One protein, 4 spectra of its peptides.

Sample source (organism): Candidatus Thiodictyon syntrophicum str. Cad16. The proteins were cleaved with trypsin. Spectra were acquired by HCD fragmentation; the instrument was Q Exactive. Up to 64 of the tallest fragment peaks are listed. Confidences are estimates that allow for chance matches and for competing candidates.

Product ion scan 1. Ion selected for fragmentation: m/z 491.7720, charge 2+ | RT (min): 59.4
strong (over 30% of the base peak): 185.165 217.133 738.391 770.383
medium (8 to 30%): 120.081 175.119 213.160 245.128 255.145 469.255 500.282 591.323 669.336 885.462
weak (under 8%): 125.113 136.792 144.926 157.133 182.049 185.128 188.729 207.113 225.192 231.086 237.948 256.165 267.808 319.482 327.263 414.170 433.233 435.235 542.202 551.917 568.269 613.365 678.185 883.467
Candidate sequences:
  VITAEFFR, probability 99%
Matched peaks:
120.08  imm. F
175.12  y1
185.17  a2
213.16  b2
433.23  y7-H2O++
469.26  y3
669.34  y5
770.38  y6
883.47  y7

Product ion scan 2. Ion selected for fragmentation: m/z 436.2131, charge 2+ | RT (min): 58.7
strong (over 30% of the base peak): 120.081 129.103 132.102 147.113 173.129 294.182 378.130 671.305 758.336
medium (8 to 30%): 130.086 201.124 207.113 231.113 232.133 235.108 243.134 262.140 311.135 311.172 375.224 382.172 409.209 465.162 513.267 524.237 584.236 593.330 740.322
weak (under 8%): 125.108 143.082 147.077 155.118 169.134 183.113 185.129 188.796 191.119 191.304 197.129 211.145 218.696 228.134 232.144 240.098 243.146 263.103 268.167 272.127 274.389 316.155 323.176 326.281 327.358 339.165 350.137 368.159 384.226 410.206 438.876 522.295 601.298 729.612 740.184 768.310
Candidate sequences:
  LSFDDFK, probability 99%
Matched peaks:
120.08  imm. F
129.10  y1-H2O
130.09  y1-NH3
147.11  y1
173.13  a2
183.11  b2-H2O
201.12  b2
207.11  internal SF-CO
235.11  internal SF
263.10  internal FD
294.18  y2
350.14  internal SFD
378.13  internal FDD
409.21  y3
465.16  internal SFDD
524.24  y4
671.31  y5
740.32  y6-H2O
758.34  y6

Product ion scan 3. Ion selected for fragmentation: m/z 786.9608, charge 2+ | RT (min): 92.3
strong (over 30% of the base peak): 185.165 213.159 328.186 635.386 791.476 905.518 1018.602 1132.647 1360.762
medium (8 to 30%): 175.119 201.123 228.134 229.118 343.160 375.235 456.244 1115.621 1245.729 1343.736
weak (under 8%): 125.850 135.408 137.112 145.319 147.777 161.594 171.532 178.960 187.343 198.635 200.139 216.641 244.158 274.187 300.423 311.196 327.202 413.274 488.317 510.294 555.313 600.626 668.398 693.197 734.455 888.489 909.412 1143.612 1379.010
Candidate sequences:
  VIDINLNGVFLTVR, probability 99%
Matched peaks:
175.12  y1
185.17  a2
200.14  internal IN-CO
201.12  internal TV
213.16  b2
228.13  internal IN
229.12  internal ID
274.19  y2
328.19  b3
343.16  internal DIN
375.24  y3
456.24  internal IDIN
488.32  y4
555.31  b5
635.39  y5
668.40  b6
734.46  y6
791.48  y7
888.49  y8-NH3
905.52  y8
1018.60  y9
1115.62  y10-NH3
1132.65  y10
1245.73  y11
1343.74  y12-NH3
1360.76  y12

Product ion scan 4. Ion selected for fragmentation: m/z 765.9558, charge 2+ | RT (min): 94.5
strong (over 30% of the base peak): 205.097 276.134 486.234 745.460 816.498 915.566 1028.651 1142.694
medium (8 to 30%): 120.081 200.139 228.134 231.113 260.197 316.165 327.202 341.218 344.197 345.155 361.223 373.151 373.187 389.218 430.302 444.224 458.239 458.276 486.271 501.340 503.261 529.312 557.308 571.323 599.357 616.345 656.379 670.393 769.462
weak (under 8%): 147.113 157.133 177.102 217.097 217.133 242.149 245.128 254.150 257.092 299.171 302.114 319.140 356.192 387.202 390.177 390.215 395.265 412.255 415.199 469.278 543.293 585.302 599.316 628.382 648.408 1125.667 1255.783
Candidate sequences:
  FGAINLVAPFAGIIK, probability 99%
Matched peaks:
120.08  imm. F
147.11  y1
177.10  a2
200.14  internal IN-CO
205.10  b2
217.13  internal PF-CO
228.13  internal IN
242.15  internal GAI
245.13  internal PF
260.20  y2
276.13  b3
299.17  internal AIN
316.17  internal APF
327.20  internal NLV
341.22  internal INL
356.19  internal GAIN
361.22  a4
373.19  internal PFAG
387.20  internal APFA
389.22  b4
412.26  internal AINL
430.30  y4
486.23  b5-NH3
486.27  internal PFAGI
501.34  y5
503.26  b5
599.32  b6-NH3
599.36  internal PFAGII
616.35  b6
648.41  y6
745.46  y7
816.50  y8
915.57  y9
1028.65  y10
1125.67  y11-NH3
1142.69  y11
1255.78  y12

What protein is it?
Ketoreductase domain-containing protein (THSYN_19515, A0A2K8UBJ6).

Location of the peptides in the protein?
FGAINLVAPFAGIIK (81-95), LSFDDFK (113-119), VIDINLNGVFLTVR (121-134), VITAEFFR (179-186).

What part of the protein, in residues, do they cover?
44 of 264 amino acid residues (17%).